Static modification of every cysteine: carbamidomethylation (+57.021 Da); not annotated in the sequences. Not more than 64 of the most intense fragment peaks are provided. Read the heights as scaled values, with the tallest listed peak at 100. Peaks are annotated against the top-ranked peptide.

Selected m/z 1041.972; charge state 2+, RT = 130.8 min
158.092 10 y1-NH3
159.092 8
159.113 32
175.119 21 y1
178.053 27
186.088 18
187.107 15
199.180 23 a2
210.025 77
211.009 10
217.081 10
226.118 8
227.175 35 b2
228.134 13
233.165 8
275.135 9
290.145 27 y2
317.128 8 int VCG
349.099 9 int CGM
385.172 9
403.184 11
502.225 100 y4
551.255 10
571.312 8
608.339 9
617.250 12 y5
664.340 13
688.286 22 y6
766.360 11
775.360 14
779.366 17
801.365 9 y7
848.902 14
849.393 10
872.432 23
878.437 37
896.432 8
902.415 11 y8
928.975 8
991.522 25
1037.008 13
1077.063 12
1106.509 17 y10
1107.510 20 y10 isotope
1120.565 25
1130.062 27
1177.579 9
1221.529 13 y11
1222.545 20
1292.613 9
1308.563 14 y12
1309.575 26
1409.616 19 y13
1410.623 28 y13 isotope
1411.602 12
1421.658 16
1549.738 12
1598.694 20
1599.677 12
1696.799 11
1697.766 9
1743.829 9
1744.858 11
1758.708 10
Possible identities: {"LIVCGMTSN(deam)GFTIADPDDR": "98%"}
Modifications: deamidation on N9; Elemental formula: C87H139N23O32S2; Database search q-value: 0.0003; Measured neutral mass: 2081.929 Da

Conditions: Species in the dataset: Homo sapiens and Mus musculus. Proteolysis was carried out with trypsin. Spectra were acquired on Q Exactive.